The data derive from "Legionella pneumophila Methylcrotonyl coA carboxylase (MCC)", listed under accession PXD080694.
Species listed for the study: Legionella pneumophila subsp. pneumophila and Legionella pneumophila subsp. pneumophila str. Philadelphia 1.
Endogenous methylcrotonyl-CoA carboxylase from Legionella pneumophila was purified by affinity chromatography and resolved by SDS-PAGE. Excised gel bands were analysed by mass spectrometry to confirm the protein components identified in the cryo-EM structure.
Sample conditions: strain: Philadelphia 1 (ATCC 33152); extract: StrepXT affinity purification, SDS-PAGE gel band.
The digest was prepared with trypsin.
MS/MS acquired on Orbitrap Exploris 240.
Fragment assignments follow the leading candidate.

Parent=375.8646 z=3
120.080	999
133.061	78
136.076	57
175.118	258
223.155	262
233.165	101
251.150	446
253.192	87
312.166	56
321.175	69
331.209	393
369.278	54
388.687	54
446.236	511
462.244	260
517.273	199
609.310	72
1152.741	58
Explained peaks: 175.12: y1 +R, 331.21: y3 +GV, 446.24: y4 +D, 517.27: y5 +A, 251.15: b2 +HL, 462.24: b4 +PN, 609.31: b5 +F, 223.16: a2, 120.08: imm(F)
Leading candidate: HLPNFADGVR - secure
Mods: none | Elemental formula: C50H76N16O14 | Calculated monoisotopic mass: 1124.5727 Da | Share of listed intensity explained: 85% | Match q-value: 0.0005 | Source protein: DotB (dotB, Q5ZS43) | Position in protein: 222-231 | Organism: Legionella pneumophila | Measured neutral mass: 1124.572 Da | Order taken from the database: H1-L2, P3-N4, G8-V9